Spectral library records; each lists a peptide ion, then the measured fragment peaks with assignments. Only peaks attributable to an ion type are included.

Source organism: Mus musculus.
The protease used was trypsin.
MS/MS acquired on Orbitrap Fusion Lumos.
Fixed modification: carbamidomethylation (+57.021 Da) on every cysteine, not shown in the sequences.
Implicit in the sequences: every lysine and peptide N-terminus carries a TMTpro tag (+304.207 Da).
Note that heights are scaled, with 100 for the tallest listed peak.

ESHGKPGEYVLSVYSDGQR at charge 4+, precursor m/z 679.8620
#1 102.0557 (17) (immonium E)
#2 110.0717 (60) (immonium H)
#3 112.0874 (13) (immonium R-17)
#4 136.0763 (89) (immonium Y)
#5 158.0929 (10) (y1-17)
#6 175.1201 (49) (y1)
#7 284.1260 (21) (internal PGE)
#8 305.2160 (33) (tag ion)
#9 358.1906 (12) (b4^2)
#10 360.2033 (45) (y3)
#11 383.2322 (16) (b5^3)
#12 383.5638 (17) (b5^3 isotope)
#13 434.2583 (16) (b1)
#14 447.1916 (13) (internal PGEY)
#15 477.6031 (62) (b8^3)
#16 490.3304 (18) (internal GK)
#17 521.2871 (16) (b2)
#18 531.9620 (24) (b9^3)
#19 562.2576 (23) (y5)
#20 574.3398 (100) (b5^2)
#21 697.3576 (13) (b4-18)
#22 725.3242 (54) (y6)
#23 797.4333 (16) (b9^2)
#24 824.3907 (12) (y7)
#25 911.4328 (34) (y8)
#26 1024.5146 (26) (y9)
Estimated probability: 99%